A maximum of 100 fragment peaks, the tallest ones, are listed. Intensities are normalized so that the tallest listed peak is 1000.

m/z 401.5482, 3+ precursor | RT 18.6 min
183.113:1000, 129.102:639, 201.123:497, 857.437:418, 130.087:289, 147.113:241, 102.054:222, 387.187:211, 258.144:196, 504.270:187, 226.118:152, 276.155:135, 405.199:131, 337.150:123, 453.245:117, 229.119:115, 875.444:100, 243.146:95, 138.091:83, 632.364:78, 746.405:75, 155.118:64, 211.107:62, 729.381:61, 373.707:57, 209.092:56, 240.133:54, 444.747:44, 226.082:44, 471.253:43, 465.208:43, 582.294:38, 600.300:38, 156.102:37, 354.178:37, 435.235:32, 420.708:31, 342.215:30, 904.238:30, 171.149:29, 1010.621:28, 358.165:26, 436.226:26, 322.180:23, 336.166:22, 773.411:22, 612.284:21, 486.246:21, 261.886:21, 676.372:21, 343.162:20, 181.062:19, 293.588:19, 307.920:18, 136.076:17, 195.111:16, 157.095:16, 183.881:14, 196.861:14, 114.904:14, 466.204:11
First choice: EVVENKVEEK, probability 0.99
Modifications: none; Calculated mass: 1201.6190 Da; Error: +3.1 ppm; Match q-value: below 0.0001; Precursor neutral mass: 1201.623 Da
Labelled peaks:
m/z 147.113: y(1)
m/z 276.155: y(2)
m/z 405.199: y(3)
m/z 504.270: y(4)
m/z 632.364: y(5)
m/z 746.405: y(6)
m/z 373.707: y(6)^2
m/z 875.444: y(7)
m/z 229.119: b(2)
m/z 129.102: y(1)-18
m/z 130.087: y(1)-17
m/z 258.144: y(2)-18
m/z 387.187: y(3)-18
m/z 729.381: y(6)-17
m/z 857.437: y(7)-18
m/z 211.107: b(2)-18
m/z 102.054: a(1)
m/z 201.123: a(2)
m/z 243.146: int(NK)
m/z 342.215: int(NKV)
m/z 343.162: int(VEN)
m/z 358.165: int(VEE)

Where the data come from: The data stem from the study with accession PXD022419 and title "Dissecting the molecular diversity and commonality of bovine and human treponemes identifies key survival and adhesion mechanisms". Conditions of this sample: material: cell pellet. Protein digestion was performed with trypsin. The spectra were recorded on Q Exactive.